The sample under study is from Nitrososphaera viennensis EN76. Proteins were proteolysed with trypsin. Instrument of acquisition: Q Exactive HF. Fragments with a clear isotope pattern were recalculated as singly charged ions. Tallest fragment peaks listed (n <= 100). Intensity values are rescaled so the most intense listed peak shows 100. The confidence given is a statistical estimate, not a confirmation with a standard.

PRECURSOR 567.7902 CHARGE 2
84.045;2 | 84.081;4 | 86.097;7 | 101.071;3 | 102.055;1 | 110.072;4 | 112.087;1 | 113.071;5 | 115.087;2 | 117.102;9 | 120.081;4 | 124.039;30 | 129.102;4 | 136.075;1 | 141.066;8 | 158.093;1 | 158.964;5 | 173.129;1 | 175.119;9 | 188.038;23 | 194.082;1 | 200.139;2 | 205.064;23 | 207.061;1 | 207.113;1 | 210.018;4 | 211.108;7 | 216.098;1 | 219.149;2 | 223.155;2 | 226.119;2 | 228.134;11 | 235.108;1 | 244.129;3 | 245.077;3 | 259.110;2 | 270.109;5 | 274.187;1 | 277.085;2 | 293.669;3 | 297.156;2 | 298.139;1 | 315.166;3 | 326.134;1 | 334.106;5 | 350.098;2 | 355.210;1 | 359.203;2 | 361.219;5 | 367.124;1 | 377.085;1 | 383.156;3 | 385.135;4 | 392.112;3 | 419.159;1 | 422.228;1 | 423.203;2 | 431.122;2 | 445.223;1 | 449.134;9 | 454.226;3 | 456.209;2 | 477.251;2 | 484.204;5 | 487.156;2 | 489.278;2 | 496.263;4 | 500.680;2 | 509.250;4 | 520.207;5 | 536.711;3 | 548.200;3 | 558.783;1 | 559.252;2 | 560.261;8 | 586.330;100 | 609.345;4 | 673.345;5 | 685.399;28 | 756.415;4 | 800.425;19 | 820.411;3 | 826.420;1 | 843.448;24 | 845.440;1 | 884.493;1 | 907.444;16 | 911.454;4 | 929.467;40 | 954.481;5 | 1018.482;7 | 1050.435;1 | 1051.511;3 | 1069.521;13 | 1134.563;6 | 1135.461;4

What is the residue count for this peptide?
It contains 9 residues.

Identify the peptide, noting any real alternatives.
1. VQSFIHM(ox)TR (prob. 0.99)

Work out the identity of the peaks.
y_1 at 175.119 | y_3 at 423.203 | y_4 at 560.261 | y_5 at 673.345 | y_6 at 820.411 | y_7 at 907.444 | y_7(2+) at 454.226 | b_2 at 228.134 | b_3 at 315.166 | y_1-NH3 at 158.093 | y_3-CH4SO at 359.203 | y_4-CH4SO at 496.263 | y_5-CH4SO at 609.345 | y_6-CH4SO at 756.415 | y_7-CH4SO at 843.448 | y_7-CH4SO(2+) at 422.228 | y_7-H2O(2+) at 445.223 | y_8-NH3 at 1018.482 | y_8-H2O(2+) at 509.250 | b_2-NH3 at 211.108 | b_3-H2O at 297.156 | b_3-NH3 at 298.139 | a_2 at 200.139 | precursor-H2O(2+) at 558.783 | imm Q-NH3 at 84.045 | imm L/I at 86.097 | imm Q at 101.071 | imm H at 110.072 | imm R-NH3 at 112.087 | imm F at 120.081

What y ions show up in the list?
y1, y3, y4, y5, y6 and y7.

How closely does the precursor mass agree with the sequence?
From the calculated m/z, 567.7899, an error of +0.6 ppm follows.

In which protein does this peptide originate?
Glycosyl transferase family 2 (NVIE_000880, A0A060HBW5), residues 320 to 328.

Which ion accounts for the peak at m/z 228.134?
That's b_2 at m/z 228.134, in other words the first 2 residues (VQ), charge 1+.